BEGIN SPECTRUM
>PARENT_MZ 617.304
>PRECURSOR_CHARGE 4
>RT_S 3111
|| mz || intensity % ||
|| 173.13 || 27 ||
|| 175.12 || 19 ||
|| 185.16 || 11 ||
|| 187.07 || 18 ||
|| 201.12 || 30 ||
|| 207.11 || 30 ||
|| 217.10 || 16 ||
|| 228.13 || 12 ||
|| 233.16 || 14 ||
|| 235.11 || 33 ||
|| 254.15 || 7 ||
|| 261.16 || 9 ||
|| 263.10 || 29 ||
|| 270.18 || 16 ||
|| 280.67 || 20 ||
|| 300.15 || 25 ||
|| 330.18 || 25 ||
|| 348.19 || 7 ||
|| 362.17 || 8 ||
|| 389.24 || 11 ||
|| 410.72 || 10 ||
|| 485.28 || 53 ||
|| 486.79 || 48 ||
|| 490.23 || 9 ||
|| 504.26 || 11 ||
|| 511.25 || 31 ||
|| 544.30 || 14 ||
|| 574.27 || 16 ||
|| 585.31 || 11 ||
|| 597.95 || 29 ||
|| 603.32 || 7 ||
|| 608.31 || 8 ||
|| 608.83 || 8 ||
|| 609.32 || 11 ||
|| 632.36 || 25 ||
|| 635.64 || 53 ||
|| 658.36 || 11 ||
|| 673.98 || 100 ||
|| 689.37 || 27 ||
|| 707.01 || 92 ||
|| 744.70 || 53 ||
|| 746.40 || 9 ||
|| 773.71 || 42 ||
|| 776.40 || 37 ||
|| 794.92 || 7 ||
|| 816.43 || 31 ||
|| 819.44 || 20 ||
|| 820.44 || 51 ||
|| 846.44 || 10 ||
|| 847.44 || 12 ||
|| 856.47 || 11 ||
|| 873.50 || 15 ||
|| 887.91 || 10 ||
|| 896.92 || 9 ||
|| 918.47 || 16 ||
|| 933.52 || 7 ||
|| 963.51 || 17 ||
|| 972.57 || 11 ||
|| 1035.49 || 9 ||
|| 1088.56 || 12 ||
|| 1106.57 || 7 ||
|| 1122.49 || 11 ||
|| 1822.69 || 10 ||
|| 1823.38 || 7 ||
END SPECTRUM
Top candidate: FSLVDLAGNERGADTSSADRQTR
Match confidence: 0.90
Could also be: -
Modifications: none | Elemental formula: C100H164N34O39 | Theoretical neutral mass: 2465.1895 Da | Cleavages seen: 10 of 22 | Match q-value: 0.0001 | Precursor neutral mass: 2465.187 Da
Fragment annotation: 173.13 int(SL-CO); 175.12 y(1); 187.07 int(AD); 201.12 int(SL); 207.11 a(2); 217.10 b(2)-H2O; 235.11 b(2); 280.67 y(4)++; 300.15 int(DLA); 330.18 b(3)-H2O; 348.19 b(3); 511.25 y(9)++; 574.27 y(16)+++; 597.95 y(17)+++; 635.64 y(18)+++; 673.98 y(19)+++; 707.01 y(20)+++; 744.70 y(21)+++; 746.40 b(7); 773.71 y(22)+++; 887.91 b(18)-NH3++
Likely interfering peptide: FDVQLKDLEK, 2+, precursor 617.84. Ions: 263.10 b(2); 362.17 b(3); 389.24 y(3); 490.23 b(4); 504.26 y(4); 632.36 y(5); 873.50 y(7); 972.57 y(8); 1088.56 b(9)

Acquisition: This one is from Homo sapiens. Recorded for this sample: strain: HEK293; material: cell lysate; extract: GFP-Trap affinity pull-down. The proteins underwent trypsin digestion. Acquisition: HCD on Q Exactive HF-X.